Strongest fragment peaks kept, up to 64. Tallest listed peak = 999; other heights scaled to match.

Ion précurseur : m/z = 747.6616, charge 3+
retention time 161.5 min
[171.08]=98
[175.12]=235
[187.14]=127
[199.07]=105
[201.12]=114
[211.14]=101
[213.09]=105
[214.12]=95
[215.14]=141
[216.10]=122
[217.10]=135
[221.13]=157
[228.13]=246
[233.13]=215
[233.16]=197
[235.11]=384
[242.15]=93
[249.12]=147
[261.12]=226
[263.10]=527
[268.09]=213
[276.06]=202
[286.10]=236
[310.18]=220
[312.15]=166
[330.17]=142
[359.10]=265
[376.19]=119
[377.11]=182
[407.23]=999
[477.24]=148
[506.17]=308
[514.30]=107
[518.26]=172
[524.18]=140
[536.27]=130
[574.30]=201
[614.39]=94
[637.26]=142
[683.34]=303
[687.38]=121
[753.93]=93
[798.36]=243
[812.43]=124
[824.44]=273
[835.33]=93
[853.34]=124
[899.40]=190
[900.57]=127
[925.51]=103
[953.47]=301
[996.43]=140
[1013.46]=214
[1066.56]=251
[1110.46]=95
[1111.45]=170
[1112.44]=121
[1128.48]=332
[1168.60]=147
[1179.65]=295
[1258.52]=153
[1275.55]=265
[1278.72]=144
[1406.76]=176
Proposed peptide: N[+0.9840]C[+57.0215]TFIDTLFDNTDFEPYK, probability 0.99
PTMs: deamidation on N1 and carbamidomethylation on C2; Elemental formula: C101H141N21O35S; Monoisotopic mass: 2239.9620 Da; Mass error: +0.4 ppm; Matched intensity: 62%; Cleavages seen: 14 of 17; Species: Mus musculus; Precursor neutral mass: 2239.963 Da
Annotated peaks:
int(TL-CO) 187.14
int(TL) 215.14
int(NT) 216.10
int(TF-CO) 221.13
int(PY-CO) 233.13
int(FD-CO) 235.11
int(TF) 249.12
int(PY) 261.12
int(FD) 263.10
b2 276.06
y2 310.18
int(IDT-H2O) 312.15
int(IDT) 330.17
b3-H2O 359.10
int(FID) 376.19
b3 377.11
y3 407.23
int(TFID) 477.24
b4-H2O 506.17
y4-H2O 518.26
b4 524.18
y4 536.27
b5 637.26
y5 683.34
y6 798.36
b7-H2O 835.33
b7 853.34
y7 899.40
y8-NH3 996.43
y8 1013.46
y9-H2O 1110.46
y9-NH3 1111.45
y9 1128.48
y10-NH3 1258.52
y10 1275.55

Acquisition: This one is from Mus musculus. Sample conditions: genotype: wild type. Enzyme: trypsin. Setup: Q Exactive Plus, HCD.